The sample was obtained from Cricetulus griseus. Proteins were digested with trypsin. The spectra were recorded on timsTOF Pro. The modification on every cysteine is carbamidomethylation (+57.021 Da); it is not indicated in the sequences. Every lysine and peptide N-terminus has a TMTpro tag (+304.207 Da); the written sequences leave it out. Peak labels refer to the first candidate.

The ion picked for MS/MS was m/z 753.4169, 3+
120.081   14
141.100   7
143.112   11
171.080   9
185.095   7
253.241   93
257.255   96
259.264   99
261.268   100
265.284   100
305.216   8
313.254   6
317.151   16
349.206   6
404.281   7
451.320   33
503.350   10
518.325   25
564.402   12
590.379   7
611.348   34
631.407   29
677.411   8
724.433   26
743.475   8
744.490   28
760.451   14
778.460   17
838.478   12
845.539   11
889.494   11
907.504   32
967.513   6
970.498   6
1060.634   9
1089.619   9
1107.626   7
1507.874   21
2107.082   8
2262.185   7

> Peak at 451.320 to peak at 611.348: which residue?
The separation is 160.028, consistent with cysteine (C) with carbamidomethylation at residue mass 160.031.

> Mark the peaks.
tag ion 305.216, b1 404.281, y1 451.320, b2 503.350, b3 590.379, y2 611.348, b4 677.411, y3 724.433, b5-H2O 760.451, b5 778.460, y4 838.478, b6-H2O 889.494, b6 907.504, y5 967.513, b8-H2O 1089.619, b8 1107.626

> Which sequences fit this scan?
1) VVSSTELSALENICK	good

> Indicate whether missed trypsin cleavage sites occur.
Missed cleavages: none.